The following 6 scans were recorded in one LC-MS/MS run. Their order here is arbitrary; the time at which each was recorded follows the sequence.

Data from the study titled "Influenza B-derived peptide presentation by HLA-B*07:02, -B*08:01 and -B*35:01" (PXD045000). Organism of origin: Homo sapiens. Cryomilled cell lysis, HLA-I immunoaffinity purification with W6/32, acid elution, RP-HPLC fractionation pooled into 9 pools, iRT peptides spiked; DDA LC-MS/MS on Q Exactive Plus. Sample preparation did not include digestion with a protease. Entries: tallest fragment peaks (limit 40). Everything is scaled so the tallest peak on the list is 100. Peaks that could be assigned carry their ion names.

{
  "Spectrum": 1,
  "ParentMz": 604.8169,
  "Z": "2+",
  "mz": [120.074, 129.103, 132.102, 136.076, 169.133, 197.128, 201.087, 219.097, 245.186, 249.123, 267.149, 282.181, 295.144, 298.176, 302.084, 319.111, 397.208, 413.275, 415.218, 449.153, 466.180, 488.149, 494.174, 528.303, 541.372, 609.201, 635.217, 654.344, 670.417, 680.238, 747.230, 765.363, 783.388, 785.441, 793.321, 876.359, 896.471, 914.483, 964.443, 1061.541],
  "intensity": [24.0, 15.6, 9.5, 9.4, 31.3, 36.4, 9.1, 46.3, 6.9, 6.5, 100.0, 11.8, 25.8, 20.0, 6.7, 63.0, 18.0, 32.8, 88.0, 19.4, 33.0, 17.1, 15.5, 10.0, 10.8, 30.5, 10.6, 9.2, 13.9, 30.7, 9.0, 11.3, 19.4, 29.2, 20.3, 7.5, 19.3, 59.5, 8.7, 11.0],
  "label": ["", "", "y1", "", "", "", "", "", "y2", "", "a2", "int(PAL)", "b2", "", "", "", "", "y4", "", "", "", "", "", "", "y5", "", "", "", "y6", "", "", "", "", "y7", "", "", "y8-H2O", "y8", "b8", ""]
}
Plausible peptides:
1. FFEDEKPALL, secure, 99%
Eluted at 57.7 min

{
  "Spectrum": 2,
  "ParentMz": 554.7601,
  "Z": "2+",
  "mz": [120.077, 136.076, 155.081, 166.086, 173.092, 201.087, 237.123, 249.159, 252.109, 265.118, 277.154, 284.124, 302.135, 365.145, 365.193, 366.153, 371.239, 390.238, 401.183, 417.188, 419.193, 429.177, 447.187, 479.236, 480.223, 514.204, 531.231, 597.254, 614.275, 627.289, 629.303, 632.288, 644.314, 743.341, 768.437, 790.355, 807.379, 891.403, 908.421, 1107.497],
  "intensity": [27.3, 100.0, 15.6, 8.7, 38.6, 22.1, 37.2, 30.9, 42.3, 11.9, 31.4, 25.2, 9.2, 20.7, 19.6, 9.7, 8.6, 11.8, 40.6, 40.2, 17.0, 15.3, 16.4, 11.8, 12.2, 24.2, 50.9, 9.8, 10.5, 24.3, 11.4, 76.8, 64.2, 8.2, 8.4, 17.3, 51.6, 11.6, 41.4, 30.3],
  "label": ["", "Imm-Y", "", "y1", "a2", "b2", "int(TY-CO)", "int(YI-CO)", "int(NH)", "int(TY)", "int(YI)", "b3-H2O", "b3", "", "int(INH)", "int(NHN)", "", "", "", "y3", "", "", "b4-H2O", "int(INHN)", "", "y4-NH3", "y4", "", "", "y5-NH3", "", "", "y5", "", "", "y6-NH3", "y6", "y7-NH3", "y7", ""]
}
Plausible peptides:
1. EATYINHNF, secure, 99%
Eluted at 36.6 min

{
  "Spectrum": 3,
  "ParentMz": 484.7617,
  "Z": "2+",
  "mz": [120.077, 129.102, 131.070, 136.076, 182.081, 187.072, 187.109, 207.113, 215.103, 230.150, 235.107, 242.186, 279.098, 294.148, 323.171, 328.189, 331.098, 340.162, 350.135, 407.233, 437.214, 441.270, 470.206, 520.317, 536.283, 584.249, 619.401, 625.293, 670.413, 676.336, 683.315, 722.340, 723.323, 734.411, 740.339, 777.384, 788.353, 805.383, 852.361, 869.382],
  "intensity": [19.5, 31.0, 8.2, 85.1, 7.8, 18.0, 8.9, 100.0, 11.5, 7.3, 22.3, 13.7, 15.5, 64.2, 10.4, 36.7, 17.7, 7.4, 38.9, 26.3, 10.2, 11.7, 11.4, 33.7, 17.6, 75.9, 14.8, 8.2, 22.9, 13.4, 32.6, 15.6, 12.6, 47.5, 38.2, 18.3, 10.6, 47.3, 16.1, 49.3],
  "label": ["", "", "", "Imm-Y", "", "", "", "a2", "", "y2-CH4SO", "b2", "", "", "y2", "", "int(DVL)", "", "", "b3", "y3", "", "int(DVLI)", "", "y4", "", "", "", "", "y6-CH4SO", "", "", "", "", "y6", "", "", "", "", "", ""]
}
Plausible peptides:
1. AYDVLIKM[Oxidation], secure, 99%
Eluted at 41.1 min

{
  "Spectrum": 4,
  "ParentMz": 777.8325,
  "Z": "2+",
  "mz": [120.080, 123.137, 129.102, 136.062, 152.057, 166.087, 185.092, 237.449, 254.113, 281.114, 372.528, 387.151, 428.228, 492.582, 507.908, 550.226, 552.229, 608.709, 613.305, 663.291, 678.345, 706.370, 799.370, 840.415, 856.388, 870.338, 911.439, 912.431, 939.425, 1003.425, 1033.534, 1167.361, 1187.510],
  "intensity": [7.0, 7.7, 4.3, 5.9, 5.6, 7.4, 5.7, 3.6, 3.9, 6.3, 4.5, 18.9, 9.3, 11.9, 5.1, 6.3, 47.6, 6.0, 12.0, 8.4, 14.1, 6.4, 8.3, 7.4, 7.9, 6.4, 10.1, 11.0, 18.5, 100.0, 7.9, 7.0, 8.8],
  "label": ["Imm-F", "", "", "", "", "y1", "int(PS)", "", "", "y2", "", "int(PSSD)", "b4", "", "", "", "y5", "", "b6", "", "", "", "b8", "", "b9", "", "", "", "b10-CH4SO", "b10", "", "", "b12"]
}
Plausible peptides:
1. DRGVGQGEGM[Oxidation]PSSDF, secure, 99%
Eluted at 34.9 min

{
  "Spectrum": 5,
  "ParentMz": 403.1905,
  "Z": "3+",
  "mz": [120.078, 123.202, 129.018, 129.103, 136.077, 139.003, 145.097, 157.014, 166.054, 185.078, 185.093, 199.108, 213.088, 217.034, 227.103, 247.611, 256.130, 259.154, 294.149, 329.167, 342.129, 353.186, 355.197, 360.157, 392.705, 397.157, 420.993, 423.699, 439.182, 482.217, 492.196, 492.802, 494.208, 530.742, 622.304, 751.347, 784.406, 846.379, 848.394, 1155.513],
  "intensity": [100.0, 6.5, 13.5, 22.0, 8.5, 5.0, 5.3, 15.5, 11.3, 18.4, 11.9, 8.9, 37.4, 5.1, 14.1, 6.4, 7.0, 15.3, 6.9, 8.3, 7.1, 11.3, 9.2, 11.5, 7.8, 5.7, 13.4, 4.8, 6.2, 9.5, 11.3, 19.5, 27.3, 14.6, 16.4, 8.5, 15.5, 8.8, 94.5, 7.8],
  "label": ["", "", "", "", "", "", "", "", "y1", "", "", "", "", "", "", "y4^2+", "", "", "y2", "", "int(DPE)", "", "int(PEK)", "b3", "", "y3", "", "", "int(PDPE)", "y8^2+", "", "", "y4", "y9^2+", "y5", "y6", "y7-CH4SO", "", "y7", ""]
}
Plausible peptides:
1. FPDPEKPCKM[Oxidation], secure, 99%
Eluted at 27.1 min

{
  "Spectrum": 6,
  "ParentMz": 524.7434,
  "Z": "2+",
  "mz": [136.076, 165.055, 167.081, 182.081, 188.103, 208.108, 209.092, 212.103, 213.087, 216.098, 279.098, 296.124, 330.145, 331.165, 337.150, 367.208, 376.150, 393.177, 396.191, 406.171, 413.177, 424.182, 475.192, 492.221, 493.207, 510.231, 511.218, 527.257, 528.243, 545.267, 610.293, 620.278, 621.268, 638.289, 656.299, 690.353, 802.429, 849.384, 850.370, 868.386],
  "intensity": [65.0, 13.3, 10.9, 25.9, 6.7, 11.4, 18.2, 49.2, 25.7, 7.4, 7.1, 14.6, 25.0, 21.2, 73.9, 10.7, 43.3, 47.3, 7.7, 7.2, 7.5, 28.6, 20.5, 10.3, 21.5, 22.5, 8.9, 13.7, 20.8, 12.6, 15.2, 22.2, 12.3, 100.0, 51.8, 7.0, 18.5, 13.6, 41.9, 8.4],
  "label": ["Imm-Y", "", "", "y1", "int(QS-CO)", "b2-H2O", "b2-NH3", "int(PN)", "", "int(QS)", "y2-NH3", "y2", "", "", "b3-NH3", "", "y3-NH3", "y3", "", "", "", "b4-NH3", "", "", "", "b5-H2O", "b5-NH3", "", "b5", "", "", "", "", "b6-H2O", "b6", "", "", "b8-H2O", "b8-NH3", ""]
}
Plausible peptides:
1. QPQSSQPNY, secure, 99%
Eluted at 25.4 min